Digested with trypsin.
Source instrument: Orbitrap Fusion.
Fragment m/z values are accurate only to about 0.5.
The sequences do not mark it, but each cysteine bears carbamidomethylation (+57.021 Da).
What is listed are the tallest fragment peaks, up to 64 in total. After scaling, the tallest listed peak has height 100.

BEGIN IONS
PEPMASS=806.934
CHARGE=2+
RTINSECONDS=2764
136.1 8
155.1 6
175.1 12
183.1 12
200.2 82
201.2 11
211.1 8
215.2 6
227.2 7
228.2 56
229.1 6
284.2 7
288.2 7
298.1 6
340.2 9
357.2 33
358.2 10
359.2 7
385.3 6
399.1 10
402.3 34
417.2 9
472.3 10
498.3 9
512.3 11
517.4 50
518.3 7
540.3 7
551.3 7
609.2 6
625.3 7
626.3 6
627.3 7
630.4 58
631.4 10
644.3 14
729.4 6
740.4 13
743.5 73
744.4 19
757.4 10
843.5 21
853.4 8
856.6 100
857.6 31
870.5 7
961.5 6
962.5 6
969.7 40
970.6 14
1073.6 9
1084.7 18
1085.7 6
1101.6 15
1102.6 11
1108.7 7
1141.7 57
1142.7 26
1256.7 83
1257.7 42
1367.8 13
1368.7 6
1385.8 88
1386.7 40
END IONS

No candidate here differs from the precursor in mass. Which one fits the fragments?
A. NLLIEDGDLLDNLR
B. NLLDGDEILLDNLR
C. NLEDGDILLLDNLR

Select C (NLEDGDILLLDNLR). Count of matched b and y ions: 9 for A, 11 for B and 18 for C.

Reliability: 99%
Labelled peaks: 175.1: y1+, 200.2: a2+, 211.1: b2-NH3+, 228.2: b2+, 288.2: y2+, 340.2: b3-NH3+, 357.2: b3+, 358.2: b3+ isotope, 385.3: y3-NH3+, 402.3: y3+, 472.3: b4+, 512.3: b5-NH3+, 517.4: y4+, 518.3: y4+ isotope, 627.3: b6-NH3+, 630.4: y5+, 631.4: y5+ isotope, 644.3: b6+, 729.4: a7+, 740.4: b7-NH3+, 743.5: y6+, 744.4: y6+ isotope, 757.4: b7+, 853.4: b8-NH3+, 856.6: y7+, 857.6: y7+ isotope, 870.5: b8+, 969.7: y8+, 970.6: y8+ isotope, 1084.7: y9+, 1085.7: y9+ isotope, 1141.7: y10+, 1142.7: y10+ isotope, 1256.7: y11+, 1257.7: y11+ isotope, 1367.8: y12-H2O+, 1385.8: y12+, 1386.7: y12+ isotope